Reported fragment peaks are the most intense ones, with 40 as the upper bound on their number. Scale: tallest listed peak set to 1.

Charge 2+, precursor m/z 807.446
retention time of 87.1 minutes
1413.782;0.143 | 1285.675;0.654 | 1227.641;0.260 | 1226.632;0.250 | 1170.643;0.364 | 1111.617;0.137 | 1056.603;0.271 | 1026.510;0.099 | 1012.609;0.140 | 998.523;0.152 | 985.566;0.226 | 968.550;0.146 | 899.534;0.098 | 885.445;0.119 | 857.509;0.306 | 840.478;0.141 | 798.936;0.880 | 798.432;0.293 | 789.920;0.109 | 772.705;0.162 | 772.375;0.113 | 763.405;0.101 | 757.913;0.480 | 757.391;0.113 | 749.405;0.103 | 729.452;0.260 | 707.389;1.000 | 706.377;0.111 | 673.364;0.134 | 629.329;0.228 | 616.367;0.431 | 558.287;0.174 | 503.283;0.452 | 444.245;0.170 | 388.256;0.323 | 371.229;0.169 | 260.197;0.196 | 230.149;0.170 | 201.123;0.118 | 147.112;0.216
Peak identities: 147.112: y1, 260.197: y2, 388.256: y3, 503.283: y4, 616.367: y5, 729.452: y6, 857.509: y7, 985.566: y8, 1056.603: y9, 1170.643: y10, 1285.675: y11, 1413.782: y12, 707.389: y12^2, 757.913: y13^2, 201.123: b2, 444.245: b4, 558.287: b5, 629.329: b6, 757.391: b7, 885.445: b8, 998.523: b9, 1111.617: b10, 1226.632: b11, 371.229: y3-17, 840.478: y7-17, 968.550: y8-17, 749.405: y13-17^2, 798.432: precursor-18^2, 798.936: precursor-17^2, 230.149: internal TK, 1227.641: b11 13C
Candidate: VTKDNAQQILDQLK
Probability: 99%
PTMs: none
Explained intensity: 89%
Protein match: D-galactose/methyl-galactoside binding periplasmic protein MglB (ABID13_000051, A0A3E2VFC3)
Position in protein: 362-375
Protein's organism: Enterocloster citroniae

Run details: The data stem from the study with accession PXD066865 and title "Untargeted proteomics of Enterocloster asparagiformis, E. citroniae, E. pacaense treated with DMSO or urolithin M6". Experimental condition: material: cell lysate; treatment: vehicle (DMSO); time: 4 h. The enzyme used for digestion was trypsin. Measurements were performed with Orbitrap Fusion as the instrument.